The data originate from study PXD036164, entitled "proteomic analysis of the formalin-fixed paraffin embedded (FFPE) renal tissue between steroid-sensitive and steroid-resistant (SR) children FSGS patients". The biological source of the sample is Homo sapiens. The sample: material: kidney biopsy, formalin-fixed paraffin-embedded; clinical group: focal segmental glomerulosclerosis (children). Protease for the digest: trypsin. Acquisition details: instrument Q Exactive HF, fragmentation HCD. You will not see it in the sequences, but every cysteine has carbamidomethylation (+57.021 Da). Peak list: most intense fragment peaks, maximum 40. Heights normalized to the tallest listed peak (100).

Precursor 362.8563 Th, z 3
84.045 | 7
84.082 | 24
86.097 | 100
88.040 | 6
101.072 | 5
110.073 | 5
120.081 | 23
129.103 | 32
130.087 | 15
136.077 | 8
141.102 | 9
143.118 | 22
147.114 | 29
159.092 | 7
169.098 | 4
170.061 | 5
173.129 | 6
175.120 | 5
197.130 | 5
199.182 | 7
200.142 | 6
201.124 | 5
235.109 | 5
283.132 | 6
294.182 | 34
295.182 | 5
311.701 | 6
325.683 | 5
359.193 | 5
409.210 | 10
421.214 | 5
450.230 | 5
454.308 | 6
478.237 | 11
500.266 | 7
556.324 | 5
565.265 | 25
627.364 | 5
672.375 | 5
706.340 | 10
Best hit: SYKGELFDK, probability 0.95
Molecular formula: C50H75N11O16
Theoretical neutral mass: 1085.5393 Da
Mass error: +7.1 ppm
Explained intensity: 58%
Cleavages seen: 4 of 8
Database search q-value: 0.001
Peak identities: 86.097 imm(L/I), 129.103 y1-H2O, 147.114 y1, 565.265 b5, 84.082 imm(K-NH3), 120.081 imm(F), 130.087 y1-NH3, 409.210 y3, 136.077 imm(Y), 84.045 imm(E-H2O), 500.266 y8^2+, 88.040 imm(D)